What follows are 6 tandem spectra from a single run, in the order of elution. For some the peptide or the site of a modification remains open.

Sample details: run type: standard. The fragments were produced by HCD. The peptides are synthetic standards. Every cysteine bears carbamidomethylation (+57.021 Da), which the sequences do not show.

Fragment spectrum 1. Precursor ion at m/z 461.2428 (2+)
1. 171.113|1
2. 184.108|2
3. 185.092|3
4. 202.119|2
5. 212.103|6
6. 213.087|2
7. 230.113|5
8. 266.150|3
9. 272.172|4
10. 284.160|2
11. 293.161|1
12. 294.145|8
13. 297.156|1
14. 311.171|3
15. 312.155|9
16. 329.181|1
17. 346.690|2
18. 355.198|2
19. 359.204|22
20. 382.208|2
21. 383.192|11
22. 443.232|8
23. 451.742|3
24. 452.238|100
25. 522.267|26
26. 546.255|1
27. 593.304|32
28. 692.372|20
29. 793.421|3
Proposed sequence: QTVAYSPR (prob. 99%)
Identified fragments:
* 171.113 = int VA
* 185.092 = int SP
* 202.119 = a2
* 212.103 = b2-18
* 213.087 = b2-17
* 230.113 = b2
* 272.172 = y2
* 297.156 = y5^2
* 311.171 = b3-18
* 312.155 = b3-17
* 329.181 = b3
* 346.690 = y6^2
* 359.204 = y3
* 382.208 = b4-18
* 383.192 = b4-17
* 452.238 = precursor-18^2
* 522.267 = y4
* 546.255 = b5-17
* 593.304 = y5
* 692.372 = y6
* 793.421 = y7

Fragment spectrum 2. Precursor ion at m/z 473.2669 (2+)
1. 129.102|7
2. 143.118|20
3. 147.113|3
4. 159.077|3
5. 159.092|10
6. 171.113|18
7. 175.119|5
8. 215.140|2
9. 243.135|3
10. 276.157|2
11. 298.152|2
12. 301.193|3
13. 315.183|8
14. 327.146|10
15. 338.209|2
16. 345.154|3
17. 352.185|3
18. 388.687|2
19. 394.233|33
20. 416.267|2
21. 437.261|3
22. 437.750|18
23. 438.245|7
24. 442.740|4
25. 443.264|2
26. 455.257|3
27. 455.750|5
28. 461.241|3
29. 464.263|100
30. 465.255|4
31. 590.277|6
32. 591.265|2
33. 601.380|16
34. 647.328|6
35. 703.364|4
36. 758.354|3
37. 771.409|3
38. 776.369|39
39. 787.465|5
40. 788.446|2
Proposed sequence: ASWKGLQR (prob. 95%)
Identified fragments:
* 143.118 = int GL-28
* 159.077 = b2
* 159.092 = imm. W
* 171.113 = int GL
* 175.119 = y1
* 301.193 = y5^2
* 315.183 = int WK
* 327.146 = b3-18
* 345.154 = b3
* 394.233 = y6^2
* 416.267 = y3
* 437.750 = y7^2
* 464.263 = precursor-18^2
* 601.380 = y5
* 771.409 = b7
* 787.465 = y6

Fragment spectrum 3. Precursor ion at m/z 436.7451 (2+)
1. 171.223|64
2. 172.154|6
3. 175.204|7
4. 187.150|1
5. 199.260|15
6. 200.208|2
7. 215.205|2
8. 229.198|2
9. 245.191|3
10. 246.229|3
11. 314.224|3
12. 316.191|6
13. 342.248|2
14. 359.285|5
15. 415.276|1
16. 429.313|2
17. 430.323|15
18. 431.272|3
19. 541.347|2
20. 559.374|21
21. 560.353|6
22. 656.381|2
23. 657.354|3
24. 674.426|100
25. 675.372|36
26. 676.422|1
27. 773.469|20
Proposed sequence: VVDEALAR (prob. 60%)
Identified fragments: none made

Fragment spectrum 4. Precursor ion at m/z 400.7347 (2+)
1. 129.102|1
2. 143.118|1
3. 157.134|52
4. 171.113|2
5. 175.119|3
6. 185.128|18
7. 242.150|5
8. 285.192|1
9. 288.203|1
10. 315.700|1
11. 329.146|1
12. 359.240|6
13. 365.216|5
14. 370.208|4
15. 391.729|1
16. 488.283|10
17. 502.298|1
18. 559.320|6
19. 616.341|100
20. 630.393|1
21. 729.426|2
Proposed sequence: ALGAEAIR (prob. 99%)
Identified fragments:
* 143.118 = int LG-28
* 157.134 = a2
* 171.113 = int LG
* 175.119 = y1
* 185.128 = b2
* 242.150 = b3
* 288.203 = y2
* 329.146 = int GAEA
* 359.240 = y3
* 365.216 = y7^2
* 391.729 = precursor-18^2
* 488.283 = y4
* 559.320 = y5
* 616.341 = y6
* 729.426 = y7

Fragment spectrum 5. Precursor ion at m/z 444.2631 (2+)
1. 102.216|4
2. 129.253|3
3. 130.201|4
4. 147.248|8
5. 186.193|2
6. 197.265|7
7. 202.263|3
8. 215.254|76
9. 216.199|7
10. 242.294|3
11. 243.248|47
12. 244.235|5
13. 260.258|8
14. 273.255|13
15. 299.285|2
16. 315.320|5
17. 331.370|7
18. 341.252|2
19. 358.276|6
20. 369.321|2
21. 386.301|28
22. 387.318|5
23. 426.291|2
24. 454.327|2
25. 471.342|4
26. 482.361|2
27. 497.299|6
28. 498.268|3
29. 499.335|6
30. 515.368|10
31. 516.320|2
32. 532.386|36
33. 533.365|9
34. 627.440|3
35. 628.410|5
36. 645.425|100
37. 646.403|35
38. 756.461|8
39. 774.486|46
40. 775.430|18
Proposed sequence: LEISNAIK (prob. 60%)
Identified fragments: none made

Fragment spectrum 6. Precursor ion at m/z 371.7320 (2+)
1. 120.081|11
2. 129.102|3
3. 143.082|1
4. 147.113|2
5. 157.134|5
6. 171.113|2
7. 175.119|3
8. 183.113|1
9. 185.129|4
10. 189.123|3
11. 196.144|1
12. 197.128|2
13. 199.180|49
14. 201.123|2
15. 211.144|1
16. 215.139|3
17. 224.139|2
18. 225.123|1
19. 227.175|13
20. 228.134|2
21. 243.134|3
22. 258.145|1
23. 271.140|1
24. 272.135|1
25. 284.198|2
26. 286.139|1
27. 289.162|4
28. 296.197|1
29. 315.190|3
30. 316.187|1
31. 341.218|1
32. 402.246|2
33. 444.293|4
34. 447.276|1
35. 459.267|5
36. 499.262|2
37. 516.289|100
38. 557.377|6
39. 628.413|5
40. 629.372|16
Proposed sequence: LLGGLGGR (prob. 99%)
Identified fragments:
* 171.113 = int LG
* 175.119 = y1
* 199.180 = a2
* 227.175 = b2
* 228.134 = int LGG
* 272.135 = y3-17
* 284.198 = b3
* 289.162 = y3
* 315.190 = y7^2
* 341.218 = b4
* 402.246 = y4
* 459.267 = y5
* 499.262 = y6-17
* 516.289 = y6
* 629.372 = y7